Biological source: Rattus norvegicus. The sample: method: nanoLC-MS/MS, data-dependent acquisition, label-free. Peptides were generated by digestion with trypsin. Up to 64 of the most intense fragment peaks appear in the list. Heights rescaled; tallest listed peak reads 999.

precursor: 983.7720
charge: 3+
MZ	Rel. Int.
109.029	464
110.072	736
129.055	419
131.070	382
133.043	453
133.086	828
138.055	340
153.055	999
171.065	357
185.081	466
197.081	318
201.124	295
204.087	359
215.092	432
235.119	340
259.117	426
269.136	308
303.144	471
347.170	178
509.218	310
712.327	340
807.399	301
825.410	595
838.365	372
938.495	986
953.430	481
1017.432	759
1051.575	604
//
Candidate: TTVEHGSLIISTNC(cam)C(cam)SATPFC(cam)NM(ox)VHP, 0.60
Precursor neutral mass: 2948.294 Da
Assignments:
- y8, 1017.432
- y8++, 509.218
- b7, 712.327
- b8 +L, 825.410
- b9 +I, 938.495
- b10 +I, 1051.575
- y2-H2O, 235.119
- y8-CH4SO, 953.430
- b8-H2O, 807.399
- immonium H, 110.072
- immonium C(cam), 133.043